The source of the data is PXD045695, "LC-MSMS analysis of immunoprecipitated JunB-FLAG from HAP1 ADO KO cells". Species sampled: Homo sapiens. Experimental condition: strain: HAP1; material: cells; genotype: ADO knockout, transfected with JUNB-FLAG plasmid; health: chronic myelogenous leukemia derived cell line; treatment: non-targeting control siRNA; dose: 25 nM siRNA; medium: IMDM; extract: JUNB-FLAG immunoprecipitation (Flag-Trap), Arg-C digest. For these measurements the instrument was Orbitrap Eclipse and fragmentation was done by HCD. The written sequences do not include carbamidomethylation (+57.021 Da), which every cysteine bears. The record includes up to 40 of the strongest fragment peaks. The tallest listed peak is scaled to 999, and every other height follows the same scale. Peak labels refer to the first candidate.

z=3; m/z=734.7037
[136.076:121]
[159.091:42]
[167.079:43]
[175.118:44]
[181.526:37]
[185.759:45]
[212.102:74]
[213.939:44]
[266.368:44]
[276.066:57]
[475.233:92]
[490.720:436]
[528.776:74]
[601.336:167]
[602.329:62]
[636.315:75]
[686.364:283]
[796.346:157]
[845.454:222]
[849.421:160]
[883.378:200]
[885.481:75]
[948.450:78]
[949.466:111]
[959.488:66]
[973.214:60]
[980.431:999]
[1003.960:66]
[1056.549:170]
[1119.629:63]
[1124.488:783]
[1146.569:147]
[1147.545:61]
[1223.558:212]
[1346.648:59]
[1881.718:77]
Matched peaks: 845.45: y7 | 1056.55: y9 | 601.34: y5 | 1146.57: b10 | 528.78: y9 2+ | 959.49: y8 | 175.12: y1
Sequence: LRENCVLSSSPNPFPEISR 0.90
Modifications: only the fixed ones; Chemical formula: C94H152N28O31S; Monoisotopic mass: 2201.0899 Da; Share of listed intensity explained: 16%; Bond coverage: 5 of 18; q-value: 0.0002; Source protein: Zinc finger protein 8 (ZNF8, P17098); Residues: 178-196; Protein's organism: Homo sapiens; Neutral mass: 2201.089 Da; Order not fixed by the main ion series: L1-S10, P13-F14, P15-S18